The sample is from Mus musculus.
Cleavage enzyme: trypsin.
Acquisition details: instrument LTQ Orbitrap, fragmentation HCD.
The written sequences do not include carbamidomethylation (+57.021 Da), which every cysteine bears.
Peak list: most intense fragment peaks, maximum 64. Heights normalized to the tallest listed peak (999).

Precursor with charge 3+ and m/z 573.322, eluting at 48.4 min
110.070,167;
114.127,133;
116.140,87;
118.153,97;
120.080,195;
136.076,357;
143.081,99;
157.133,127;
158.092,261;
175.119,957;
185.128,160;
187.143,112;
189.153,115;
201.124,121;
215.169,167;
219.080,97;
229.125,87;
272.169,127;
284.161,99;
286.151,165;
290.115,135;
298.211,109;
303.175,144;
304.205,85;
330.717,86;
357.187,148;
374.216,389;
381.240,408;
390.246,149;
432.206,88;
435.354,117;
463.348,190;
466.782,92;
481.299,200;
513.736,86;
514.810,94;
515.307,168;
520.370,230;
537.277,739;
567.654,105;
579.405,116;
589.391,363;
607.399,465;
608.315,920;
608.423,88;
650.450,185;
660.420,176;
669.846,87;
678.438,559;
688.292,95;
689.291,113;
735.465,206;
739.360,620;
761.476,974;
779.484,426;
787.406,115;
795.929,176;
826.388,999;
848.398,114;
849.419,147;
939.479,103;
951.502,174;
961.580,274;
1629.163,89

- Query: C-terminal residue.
  Arginine, R.

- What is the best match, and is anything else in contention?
  [Dimethyl:2H(4)]-AK[Dimethyl:2H(4)]AGAGSATLSMAYAGAR (highly likely)

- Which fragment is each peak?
  136.076	immonium Y
158.092	y1-NH3
175.119	y1
201.124	internal LS
219.080	internal SM
229.125	y2-NH3
286.151	y3-NH3
290.115	internal SMA
303.175	y3
304.205	b7 2+
330.717	b8-H2O 2+
357.187	y4-NH3
374.216	y4
381.240	b9-H2O 2+
390.246	b9 2+
435.354	a5
463.348	b5
481.299	b11-H2O 2+
520.370	b6
537.277	y5
567.654	precursor-NH3 3+
579.405	a7
589.391	b7-H2O
607.399	b7
608.315	y6
660.420	b8-H2O
678.438	b8
739.360	y7
761.476	b9-H2O
779.484	b9
826.388	y8
939.479	y9
961.580	b11-H2O

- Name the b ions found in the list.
  b5, b6, b7, b8 and b9.

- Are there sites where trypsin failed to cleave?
  There are none.

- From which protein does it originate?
  Malate dehydrogenase, mitochondrial (Mdh2, P08249), residues 240 to 257.